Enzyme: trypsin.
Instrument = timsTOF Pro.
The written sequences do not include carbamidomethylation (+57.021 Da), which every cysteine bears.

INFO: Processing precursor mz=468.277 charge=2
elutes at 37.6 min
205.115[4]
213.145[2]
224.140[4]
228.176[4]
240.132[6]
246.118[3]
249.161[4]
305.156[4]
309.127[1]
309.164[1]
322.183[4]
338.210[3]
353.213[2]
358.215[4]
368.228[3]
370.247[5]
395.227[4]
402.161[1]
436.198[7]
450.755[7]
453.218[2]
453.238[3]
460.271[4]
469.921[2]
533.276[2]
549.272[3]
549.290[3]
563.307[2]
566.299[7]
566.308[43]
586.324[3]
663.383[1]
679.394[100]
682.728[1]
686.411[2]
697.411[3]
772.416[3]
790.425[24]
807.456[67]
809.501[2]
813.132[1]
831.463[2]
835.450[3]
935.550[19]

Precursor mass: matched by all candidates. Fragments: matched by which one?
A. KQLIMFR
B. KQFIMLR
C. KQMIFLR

A
b and y ions that find a matching peak: 5 for A, 2 for B and 2 for C.

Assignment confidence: very high, 99%
Interpreted peaks: 679.394 is y5 | 807.456 is y6 | 566.308 is y4 | 790.425 is y6-17 | 935.550 is precursor | 436.198 is y3-17 | 240.132 is b2-17 | 370.247 is b3 | 305.156 is y2-17 | 322.183 is y2 | 358.215 is int LIM | 549.290 is y4-17 | 353.213 is b3-17